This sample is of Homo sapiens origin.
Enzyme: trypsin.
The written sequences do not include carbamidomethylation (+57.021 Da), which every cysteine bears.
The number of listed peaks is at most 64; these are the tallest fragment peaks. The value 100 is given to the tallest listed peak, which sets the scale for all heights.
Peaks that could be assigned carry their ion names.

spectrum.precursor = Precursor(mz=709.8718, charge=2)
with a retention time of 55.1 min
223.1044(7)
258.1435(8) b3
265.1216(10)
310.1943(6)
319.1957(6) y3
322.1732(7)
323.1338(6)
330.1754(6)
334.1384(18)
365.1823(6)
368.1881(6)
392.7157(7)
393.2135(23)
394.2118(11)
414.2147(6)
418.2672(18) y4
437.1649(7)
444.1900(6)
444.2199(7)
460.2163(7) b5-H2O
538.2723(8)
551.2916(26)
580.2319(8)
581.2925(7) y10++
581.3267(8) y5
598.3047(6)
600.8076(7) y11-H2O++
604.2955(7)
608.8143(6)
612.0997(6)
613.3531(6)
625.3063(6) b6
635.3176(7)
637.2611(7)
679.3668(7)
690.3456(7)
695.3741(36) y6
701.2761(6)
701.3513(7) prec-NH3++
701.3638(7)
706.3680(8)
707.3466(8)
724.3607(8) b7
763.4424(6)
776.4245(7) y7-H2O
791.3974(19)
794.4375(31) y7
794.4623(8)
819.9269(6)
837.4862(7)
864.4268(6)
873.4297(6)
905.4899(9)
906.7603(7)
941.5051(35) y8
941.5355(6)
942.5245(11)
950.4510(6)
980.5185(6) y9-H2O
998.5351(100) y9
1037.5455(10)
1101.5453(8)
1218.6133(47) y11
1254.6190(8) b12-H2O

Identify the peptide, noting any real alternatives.
SLGYGFVNYVTAK, 99%